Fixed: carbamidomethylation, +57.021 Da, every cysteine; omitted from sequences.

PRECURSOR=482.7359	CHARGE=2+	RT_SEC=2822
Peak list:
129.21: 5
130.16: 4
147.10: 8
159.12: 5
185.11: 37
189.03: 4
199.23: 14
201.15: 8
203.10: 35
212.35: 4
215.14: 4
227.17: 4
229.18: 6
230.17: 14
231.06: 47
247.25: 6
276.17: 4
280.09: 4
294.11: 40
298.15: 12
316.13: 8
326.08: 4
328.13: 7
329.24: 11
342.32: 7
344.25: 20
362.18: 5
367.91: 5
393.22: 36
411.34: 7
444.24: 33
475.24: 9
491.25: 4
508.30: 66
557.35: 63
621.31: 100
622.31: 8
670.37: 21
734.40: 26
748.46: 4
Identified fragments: 147.10 y1 +K; 294.11 y2 +M(+15.99); 393.22 y3 +V; 508.30 y4 +D; 621.31 y5 +I; 734.40 y6 +I; 367.91 y6^2; 231.06 b2 +DD; 344.25 b3 +I; 276.17 y2-H2O; 491.25 y4-NH3; 326.08 b3-H2O; 203.10 a2; 316.13 a3; 622.31 y5 M+1
Proposed peptide: DDIIDVM(+15.99)K
Chance of being right: 99%
Also possible: n/a
Chemical formula: C40H69N9O16S | Error: -1.1 ppm | Bonds covered: 6 of 7 | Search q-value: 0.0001 | Neutral mass: 963.457 Da | Stretches of unproven order: none

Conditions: Recorded for this sample: organism: Salmonella enterica serovar Typhimurium; material: cells; medium: M9CA medium with glucose. The proteins underwent trypsin digestion. Instrument: Orbitrap Fusion Lumos. Expect fragment mass errors of up to 0.5 m/z.